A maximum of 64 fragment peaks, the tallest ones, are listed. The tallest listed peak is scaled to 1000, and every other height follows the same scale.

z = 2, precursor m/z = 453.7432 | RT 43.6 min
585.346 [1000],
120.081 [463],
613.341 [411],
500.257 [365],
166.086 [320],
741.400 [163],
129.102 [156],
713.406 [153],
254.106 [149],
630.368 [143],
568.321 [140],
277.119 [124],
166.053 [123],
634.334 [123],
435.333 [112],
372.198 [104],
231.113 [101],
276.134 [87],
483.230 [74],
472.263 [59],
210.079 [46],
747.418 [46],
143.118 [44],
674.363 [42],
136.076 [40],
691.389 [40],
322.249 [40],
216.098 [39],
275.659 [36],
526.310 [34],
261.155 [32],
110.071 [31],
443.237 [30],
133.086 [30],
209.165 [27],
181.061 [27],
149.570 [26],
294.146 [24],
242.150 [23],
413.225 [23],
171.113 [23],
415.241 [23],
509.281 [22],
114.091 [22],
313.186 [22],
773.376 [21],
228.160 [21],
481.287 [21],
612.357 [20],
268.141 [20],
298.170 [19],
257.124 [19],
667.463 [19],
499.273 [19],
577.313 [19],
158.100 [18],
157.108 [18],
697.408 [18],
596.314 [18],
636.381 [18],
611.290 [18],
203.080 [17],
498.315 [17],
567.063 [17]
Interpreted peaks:
166.086: y1
294.146: y2
691.389: y6
216.098: b2
372.198: b3
443.237: b4
500.257: b5
613.341: b6
741.400: b7
276.134: y2-H2O
277.119: y2-NH3
674.363: y6-NH3
483.230: b5-NH3
596.314: b6-NH3
298.170: b6-H2O²⁺
415.241: a4
472.263: a5
585.346: a6
713.406: a7
143.118: internal-GL-CO
171.113: internal-GL
242.150: internal-LQ
413.225: internal-QRAG
120.081: Imm-F
Matches: {"SQRAGLQF": 0.99}
Modified residues: none | Precursor error: -0.1 ppm | Matched intensity: 67% | Cleavages seen: 6 of 7

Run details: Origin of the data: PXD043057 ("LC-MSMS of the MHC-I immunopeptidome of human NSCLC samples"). Taxon: Homo sapiens. Recorded for this sample: material: lung tumor tissue; clinical group: non-small cell lung carcinoma; extract: MHC class I immunoprecipitation (W6/32), eluted peptides. Note that the peptides were measured with no protease digestion. The instrument in this experiment was orbitrap.